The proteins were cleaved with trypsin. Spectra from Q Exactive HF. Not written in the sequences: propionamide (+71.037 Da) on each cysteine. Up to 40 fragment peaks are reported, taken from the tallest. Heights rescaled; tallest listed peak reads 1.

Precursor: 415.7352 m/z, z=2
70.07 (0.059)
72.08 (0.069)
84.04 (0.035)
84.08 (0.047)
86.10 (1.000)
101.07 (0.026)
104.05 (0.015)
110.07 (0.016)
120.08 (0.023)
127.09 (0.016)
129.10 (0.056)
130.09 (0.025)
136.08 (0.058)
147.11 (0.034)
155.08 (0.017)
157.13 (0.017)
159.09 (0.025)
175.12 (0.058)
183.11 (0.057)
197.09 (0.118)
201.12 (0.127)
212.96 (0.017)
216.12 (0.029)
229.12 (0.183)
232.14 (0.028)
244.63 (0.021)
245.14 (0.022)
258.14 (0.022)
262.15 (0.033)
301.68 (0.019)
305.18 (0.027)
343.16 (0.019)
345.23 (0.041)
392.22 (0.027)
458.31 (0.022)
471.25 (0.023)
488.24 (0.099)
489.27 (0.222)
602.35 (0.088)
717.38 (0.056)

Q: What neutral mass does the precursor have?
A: 829.456 Da, i.e. (m/z − 1.00728) × 2.

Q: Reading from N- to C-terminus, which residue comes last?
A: K (lysine).

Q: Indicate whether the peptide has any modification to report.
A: No reportable modification.

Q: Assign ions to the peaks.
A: immonium P 70.07, immonium K-NH3 84.08, immonium L/I 86.10, y1-H2O 129.10, y1-NH3 130.09, y1 147.11, a2 201.12, b2 229.12, y5++ 245.14, y6++ 301.68, y3 305.18, int. PSGT 343.16, y4 392.22, y5-H2O 471.25, y5 489.27, y6 602.35, y7 717.38

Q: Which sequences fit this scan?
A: LDLPSGTK (99%)

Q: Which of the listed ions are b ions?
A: b2.